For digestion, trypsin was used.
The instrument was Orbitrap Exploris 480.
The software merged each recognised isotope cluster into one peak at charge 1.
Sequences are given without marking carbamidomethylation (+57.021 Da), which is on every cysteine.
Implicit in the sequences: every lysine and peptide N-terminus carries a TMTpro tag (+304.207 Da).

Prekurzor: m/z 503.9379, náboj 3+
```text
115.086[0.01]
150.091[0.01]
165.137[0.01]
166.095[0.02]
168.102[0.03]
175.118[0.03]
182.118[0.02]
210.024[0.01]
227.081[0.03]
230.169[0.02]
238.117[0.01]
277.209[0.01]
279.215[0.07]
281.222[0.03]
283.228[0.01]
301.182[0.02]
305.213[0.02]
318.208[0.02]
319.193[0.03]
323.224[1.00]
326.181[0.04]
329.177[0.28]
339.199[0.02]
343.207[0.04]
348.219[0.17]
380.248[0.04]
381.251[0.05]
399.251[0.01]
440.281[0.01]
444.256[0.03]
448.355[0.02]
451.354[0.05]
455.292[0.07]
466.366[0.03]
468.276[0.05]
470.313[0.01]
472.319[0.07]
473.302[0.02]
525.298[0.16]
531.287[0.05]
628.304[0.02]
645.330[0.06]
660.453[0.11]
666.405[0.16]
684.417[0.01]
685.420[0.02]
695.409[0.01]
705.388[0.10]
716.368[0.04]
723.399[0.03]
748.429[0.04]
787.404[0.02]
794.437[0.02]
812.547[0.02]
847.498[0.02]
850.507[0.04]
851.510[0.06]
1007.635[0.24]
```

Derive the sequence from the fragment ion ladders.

At charge 3+, a precursor m/z of 503.9379 gives a neutral mass of 1508.792 Da.

The y series is read from the C-terminus and starts from water plus a proton (19.018):
y1 175.118: +156.100 = R
y3 343.207: +168.089 = possibly A + P (order not shown)
y4 444.256: +101.049 = T
y5 531.287: +87.031 = S
y6 645.330: +114.043 = N
y7 716.368: +71.038 = A
y8 787.404: +71.036 = A
Remainder from the last y ion to MH+: 722.40 = a gap (residues unknown)

b ions in order from the N-terminus, measured from a proton (1.007):
b1 468.276: +467.269 = Y with the terminal +304.21
b2 525.298: +57.022 = G
b4 723.399: +198.101 = possibly P + T (order not shown)
b5 794.437: +71.038 = A

Sequence with mass gaps: YG<198.101>AANST<168.089>R.

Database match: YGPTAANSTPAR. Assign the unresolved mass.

- PT: calculated 198.100, observed 198.101
- PA: calculated 168.090, observed 168.089
Its calculated mass is 1508.791 Da, and the precursor gives 1508.792.

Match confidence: 0.99
Peak assignments: 175.118 -> y1 | 343.207 -> y3 | 444.256 -> y4 | 531.287 -> y5 | 645.330 -> y6 | 716.368 -> y7 | 787.404 -> y8 | 468.276 -> b1 | 525.298 -> b2 | 723.399 -> b4 | 794.437 -> b5 | 326.181 -> y3-17 | 628.304 -> y6-17 | 705.388 -> b4-18 | 440.281 -> a1 | 305.213 -> intact tag